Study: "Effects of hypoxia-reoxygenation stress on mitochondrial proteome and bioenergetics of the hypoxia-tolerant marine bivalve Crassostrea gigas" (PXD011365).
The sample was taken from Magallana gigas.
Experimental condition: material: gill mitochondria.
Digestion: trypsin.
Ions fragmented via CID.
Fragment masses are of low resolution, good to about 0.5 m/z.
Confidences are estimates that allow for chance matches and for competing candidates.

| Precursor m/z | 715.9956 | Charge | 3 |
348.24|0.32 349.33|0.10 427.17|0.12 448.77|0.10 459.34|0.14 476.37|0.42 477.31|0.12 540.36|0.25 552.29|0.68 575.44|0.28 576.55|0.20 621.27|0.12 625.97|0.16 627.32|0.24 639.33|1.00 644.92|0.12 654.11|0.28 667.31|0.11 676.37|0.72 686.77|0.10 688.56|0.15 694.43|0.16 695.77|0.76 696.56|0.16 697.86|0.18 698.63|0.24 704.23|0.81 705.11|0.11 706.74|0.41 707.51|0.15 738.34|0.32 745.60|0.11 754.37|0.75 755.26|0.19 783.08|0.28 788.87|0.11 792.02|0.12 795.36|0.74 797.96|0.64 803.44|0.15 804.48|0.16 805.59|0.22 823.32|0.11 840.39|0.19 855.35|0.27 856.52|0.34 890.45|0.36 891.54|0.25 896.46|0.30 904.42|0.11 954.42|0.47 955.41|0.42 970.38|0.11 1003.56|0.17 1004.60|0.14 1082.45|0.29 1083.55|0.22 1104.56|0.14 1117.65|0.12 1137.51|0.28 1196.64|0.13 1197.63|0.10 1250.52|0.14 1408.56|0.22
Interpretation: STGGNFFEPTVLTGVSDDM[+15.9949]R
Match confidence: 0.90
Alternatives: none in contention
PTMs: oxidation on M19; Chemical formula: C91H140N24O34S; Monoisotopic mass: 2144.9684 Da; Precursor mass error: -1.6 ppm; Bonds covered: 9 of 19; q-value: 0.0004; Taxon: Magallana gigas; Stretches of unproven order: S1-F6, F7-E8, P9-V11, D18-R20
Fragment assignments:
ion	m/z
y4	552.29
y5	639.33
y6	738.34
y7	795.36
y8	896.46
y8(2+)	448.77
y12(2+)	654.11
y14(2+)	792.02
b8	840.39
b11	1137.51
b12	1250.52
b12(2+)	625.97
b13(2+)	676.37
b15(2+)	754.37
b16(2+)	797.96
b17(2+)	855.35
y5-18	621.27
y12-18(2+)	644.92
y14-18(2+)	783.08
b15-18(2+)	745.60